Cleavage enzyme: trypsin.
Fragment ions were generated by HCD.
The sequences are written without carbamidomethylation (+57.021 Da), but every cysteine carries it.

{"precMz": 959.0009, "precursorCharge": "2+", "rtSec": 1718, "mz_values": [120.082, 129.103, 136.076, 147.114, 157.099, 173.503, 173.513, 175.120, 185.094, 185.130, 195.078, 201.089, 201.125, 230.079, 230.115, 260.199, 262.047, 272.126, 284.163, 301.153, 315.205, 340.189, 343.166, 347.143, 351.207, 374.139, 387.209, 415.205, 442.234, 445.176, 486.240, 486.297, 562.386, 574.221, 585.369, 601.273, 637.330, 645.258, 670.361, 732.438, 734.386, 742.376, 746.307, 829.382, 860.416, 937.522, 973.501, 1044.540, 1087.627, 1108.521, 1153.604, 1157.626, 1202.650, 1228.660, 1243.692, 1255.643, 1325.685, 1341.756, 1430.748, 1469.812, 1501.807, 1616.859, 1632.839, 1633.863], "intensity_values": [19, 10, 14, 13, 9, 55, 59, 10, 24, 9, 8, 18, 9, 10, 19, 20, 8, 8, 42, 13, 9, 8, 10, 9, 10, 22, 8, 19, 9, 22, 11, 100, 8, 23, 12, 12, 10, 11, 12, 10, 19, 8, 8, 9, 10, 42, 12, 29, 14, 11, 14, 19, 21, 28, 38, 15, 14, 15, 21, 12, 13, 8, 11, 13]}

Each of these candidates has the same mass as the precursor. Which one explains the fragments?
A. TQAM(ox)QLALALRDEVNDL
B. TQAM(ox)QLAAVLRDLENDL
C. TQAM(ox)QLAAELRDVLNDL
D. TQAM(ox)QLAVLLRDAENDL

Selected: A, TQAM(ox)QLALALRDEVNDL. Ion types: b and y; matched: 10 for A, 7 for B, 7 for C and 7 for D.

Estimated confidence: 99%
Peak identities: 230.115: b2; 301.153: b3; 343.166: y3-H2O; 442.234: y4-H2O; 860.416: y7; 973.501: y8; 1044.540: y9; 1157.626: y10; 1228.660: y11; 1341.756: y12; 1469.812: y13; 1616.859: y14